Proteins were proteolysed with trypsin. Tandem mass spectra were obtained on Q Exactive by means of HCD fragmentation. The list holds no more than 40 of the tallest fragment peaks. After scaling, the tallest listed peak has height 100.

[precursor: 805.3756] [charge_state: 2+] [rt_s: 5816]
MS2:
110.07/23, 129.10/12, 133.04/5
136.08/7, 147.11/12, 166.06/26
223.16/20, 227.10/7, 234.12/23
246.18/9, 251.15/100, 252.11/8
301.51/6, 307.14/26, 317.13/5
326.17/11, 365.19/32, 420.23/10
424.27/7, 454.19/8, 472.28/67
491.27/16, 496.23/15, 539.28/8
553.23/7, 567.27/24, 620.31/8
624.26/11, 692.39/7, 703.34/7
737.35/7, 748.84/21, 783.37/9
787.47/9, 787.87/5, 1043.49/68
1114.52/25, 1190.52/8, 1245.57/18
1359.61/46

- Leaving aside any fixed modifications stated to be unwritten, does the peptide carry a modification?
  Yes. Modification(s): carbamidomethylation on C12.

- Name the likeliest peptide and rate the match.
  {"LHNMAPYYEALC(cam)K": "99%"}

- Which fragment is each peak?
  Imm-H: 110.07
y1-H2O: 129.10
Imm-C(cam): 133.04
Imm-Y: 136.08
y1: 147.11
a2: 223.16
b2: 251.15
internal HN: 252.11
y2: 307.14
internal NMA: 317.13
b3: 365.19
y3: 420.23
y4: 491.27
b4: 496.23
internal PYYE: 553.23
b5: 567.27
y5: 620.31
internal PYYEA: 624.26
internal PYYEAL: 737.35
y12(2+): 748.84
y6: 783.37
y8: 1043.49
y9: 1114.52
b10: 1190.52
y10: 1245.57
y11: 1359.61

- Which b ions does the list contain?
  b2, b3, b4, b5 and b10.

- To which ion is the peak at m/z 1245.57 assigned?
  The ion y10 gives the peak at m/z 1245.57; it corresponds to the last 10 residues (MAPYYEALCK), charge 1+.

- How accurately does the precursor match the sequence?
  The error is -3.9 ppm relative to the theoretical m/z of 805.3787.

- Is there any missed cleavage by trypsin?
  No site was missed.